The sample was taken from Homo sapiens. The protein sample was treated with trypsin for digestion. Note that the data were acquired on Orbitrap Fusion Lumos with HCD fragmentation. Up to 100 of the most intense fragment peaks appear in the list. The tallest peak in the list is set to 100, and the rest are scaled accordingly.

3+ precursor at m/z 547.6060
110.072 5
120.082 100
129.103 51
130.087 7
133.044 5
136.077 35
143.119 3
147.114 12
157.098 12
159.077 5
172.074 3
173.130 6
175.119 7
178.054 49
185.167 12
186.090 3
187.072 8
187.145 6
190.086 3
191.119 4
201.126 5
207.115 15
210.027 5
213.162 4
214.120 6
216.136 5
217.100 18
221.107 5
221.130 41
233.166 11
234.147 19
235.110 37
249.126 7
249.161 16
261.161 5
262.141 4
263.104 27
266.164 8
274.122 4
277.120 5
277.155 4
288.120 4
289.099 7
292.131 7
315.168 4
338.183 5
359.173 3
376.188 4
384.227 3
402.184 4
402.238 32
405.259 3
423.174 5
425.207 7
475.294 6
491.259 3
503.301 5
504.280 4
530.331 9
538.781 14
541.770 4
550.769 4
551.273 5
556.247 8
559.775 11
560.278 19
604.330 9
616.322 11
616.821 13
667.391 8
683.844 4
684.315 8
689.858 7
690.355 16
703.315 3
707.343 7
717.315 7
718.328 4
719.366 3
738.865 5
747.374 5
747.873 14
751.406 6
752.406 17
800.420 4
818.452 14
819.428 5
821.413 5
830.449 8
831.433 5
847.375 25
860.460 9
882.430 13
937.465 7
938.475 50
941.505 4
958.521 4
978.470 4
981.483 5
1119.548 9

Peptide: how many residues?
Residue count: 13.

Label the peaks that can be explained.
147.114 = y1, 234.147 = y2, 402.238 = y4, 530.331 = y5, 667.391 = y6, 830.449 = y7, 958.521 = y8, 559.775 = y9++, 616.322 = y10++, 689.858 = y11++, 747.374 = y12++, 263.104 = b2, 556.247 = b8++, 129.103 = y1-H2O, 130.087 = y1-NH3, 216.136 = y2-H2O, 384.227 = y4-H2O, 941.505 = y8-NH3, 550.769 = y9-H2O++, 551.273 = y9-NH3++, 738.865 = y12-NH3++, 235.110 = a2, 376.188 = int. DFL, 402.184 = int. LC(cam)Q, 110.072 = H immonium, 120.082 = F immonium, 133.044 = C(cam) immonium, 136.077 = Y immonium, 616.821 = y10++ isotope

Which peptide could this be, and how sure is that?
1) FDFLC(cam)QYHKPASK: 99%

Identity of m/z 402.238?
That's y4 at m/z 402.238, in other words the last 4 residues (PASK), charge 1+.

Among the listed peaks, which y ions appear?
y1, y2, y4, y5, y6, y7, y8, y9, y10, y11 and y12.

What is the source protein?
Obg-like ATPase 1 (OLA1, Q9NTK5), residues 71 to 83.